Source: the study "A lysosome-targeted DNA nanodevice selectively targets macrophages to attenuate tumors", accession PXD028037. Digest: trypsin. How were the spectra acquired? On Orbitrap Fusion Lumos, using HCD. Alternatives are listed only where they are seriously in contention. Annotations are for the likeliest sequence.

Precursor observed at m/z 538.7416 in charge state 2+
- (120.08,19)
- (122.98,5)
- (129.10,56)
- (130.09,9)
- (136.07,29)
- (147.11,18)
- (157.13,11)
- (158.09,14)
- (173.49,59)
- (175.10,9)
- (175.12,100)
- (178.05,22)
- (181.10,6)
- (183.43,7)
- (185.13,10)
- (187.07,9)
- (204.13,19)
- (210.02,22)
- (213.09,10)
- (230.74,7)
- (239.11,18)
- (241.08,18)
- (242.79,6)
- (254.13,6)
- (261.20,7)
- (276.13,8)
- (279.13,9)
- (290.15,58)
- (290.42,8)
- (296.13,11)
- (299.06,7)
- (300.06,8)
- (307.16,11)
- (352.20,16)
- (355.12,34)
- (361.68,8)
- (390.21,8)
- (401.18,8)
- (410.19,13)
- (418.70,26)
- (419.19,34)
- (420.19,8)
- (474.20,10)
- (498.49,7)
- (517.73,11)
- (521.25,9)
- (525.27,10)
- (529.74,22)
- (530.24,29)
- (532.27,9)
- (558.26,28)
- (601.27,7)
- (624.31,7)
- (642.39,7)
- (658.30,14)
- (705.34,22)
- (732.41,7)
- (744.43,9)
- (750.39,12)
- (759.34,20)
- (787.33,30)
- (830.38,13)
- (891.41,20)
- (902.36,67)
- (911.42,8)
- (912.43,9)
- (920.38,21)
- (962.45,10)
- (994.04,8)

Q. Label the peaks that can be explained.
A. 175.12: y1 +R; 290.15: y2 +D; 361.68: y5²⁺ +FRE; 418.70: y6²⁺ +N; 241.08: b2 +(-17.03)-QE; 355.12: b3 +N; 658.30: b5 +FR; 787.33: b6 +E; 902.36: b7 +D; 158.09: y1-NH3; 401.18: y3-H2O; 558.26: y4-NH3; 705.34: y5-NH3; 410.19: y6-NH3²⁺; 213.09: a2; 759.34: a6; 529.74: p-H2O²⁺; 120.08: immonium F; 530.24: p-H2O²⁺ M+1

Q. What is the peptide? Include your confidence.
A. (-17.03)-QENFREDR, probability 98%

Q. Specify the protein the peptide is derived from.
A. 2'-5'-oligoadenylate synthase-like protein 1 (Oasl1, Q8VI94), residues 46 to 53.

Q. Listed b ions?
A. b2, b3, b5, b6 and b7.